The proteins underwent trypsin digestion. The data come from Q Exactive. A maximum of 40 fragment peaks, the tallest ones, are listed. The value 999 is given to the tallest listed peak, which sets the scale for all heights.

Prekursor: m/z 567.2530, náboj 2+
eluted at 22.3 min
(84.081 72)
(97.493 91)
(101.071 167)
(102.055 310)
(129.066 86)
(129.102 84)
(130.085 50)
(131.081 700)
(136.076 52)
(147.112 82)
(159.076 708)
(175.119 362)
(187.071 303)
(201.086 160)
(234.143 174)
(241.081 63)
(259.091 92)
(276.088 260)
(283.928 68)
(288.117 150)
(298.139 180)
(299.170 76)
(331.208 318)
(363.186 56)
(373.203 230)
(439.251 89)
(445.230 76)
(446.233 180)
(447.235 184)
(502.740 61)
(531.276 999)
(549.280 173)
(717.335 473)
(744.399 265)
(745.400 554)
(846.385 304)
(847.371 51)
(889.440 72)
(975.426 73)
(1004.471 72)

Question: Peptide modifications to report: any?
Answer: No modification to report.

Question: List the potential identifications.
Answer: SAEEGEPAESK (0.99)

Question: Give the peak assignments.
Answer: y1 = 147.112 | y2 = 234.143 | y3 = 363.186 | y5 = 531.276 | y7 = 717.335 | y8 = 846.385 | y9 = 975.426 | b2 = 159.076 | b3 = 288.117 | y1-18 = 129.102 | y1-17 = 130.085 | a2 = 131.081 | int EG = 187.071 | int AE = 201.086 | int EE-18 = 241.081 | int EE = 259.091 | int EPA = 298.139 | imm K-17 = 84.081 | imm E = 102.055

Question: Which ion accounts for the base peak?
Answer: mz=531.276; ion=y5; description=the last 5 residues (PAESK), charge 1+

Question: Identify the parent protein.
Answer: Tankyrase 1 binding protein 1 (TNKS1BP1, F7E0V9, Macaca mulatta), residues 1668 to 1678; the same sequence is also encoded elsewhere (other genes: 1).

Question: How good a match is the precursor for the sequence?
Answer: By calculation the m/z is 567.2515, which means an error of +2.7 ppm.